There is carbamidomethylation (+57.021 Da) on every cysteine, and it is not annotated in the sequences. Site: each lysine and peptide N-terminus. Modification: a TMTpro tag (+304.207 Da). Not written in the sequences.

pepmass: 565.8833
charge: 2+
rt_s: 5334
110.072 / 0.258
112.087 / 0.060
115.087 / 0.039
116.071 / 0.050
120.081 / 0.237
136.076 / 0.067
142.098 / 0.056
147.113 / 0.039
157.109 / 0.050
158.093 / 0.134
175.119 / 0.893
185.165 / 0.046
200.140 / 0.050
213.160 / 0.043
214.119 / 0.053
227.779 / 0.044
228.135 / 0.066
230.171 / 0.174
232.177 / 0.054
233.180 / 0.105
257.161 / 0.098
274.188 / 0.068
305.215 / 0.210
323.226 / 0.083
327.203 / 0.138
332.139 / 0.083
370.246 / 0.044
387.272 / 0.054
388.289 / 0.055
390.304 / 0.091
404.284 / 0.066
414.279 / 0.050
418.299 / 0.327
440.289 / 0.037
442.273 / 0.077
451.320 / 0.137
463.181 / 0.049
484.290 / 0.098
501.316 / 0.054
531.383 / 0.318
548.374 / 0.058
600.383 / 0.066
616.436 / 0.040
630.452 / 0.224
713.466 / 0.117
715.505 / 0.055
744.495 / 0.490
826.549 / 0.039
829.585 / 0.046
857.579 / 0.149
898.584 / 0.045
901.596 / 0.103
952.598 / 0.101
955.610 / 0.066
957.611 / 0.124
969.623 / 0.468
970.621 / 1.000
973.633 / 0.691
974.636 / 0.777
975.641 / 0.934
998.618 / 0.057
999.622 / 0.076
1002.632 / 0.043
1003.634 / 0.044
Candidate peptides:
1. LLVNIVR: near certain, 99%
Modifications: only the fixed ones
Calculated mass: 1129.7508 Da
Error: +1.1 ppm
Bonds covered: 6 of 6
Protein match: Coiled-coil and C2 domain-containing protein 2A (CC2D2A, Q9P2K1)
Location: 1043-1049
Organism: Homo sapiens
Measured neutral mass: 1129.752 Da
Residues the ladder does not order: none
Fragment ions:
mz,ion
175.119,y1+
744.495,b4+
418.299,b1+
531.383,b2+
630.452,b3+
305.215,whole tag
857.579,b5+
327.203,int LVN
158.093,y1-NH3+
713.466,y6+
484.290,y4-NH3+
257.161,y2-NH3+
390.304,a1+
274.188,y2+
600.383,y5+
112.087,immonium R-NH3
501.316,y4+
387.272,y3+
157.109,y1-H2O+
829.585,a5+
370.246,y3-NH3+
440.289,int LVNI

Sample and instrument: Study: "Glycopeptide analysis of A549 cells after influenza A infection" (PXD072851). Sample details: organism: Homo sapiens; influenza A virus; strain: A549; material: cells; fraction: F14. The peptides come from proteins digested with trypsin. The spectra were recorded with HCD fragmentation.